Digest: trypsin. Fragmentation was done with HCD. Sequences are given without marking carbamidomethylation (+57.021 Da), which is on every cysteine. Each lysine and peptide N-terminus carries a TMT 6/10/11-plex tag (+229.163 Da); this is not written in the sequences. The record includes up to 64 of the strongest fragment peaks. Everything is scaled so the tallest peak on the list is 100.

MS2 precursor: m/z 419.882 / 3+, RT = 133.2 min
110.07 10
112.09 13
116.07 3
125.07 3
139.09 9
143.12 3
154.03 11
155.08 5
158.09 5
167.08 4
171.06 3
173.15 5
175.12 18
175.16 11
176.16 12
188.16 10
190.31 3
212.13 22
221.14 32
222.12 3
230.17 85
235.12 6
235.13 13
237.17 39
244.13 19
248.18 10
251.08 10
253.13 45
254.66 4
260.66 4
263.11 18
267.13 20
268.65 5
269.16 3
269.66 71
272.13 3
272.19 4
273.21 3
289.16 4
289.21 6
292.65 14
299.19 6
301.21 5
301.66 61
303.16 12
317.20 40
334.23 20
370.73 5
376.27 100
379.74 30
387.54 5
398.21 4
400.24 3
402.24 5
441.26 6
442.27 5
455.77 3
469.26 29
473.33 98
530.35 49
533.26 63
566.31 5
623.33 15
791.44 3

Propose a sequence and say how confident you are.
SM(ox)S(ph)PGPK 95%

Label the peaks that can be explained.
intact tag = 230.17, y2(2+) = 237.17, a1 = 289.21, b1 = 317.20, y1 = 376.27, b2-CH4SO = 400.24, y2 = 473.33, y3 = 530.35, b3-H3PO4 = 533.26

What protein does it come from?
Uncharacterized protein (CHLRE_15g639100v5, A0A2K3CWR1), residues 326 to 332.

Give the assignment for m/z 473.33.
The ion at m/z 473.33 is y2, corresponding to the last 2 residues (PK), charge 1+.

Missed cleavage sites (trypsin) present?
Zero.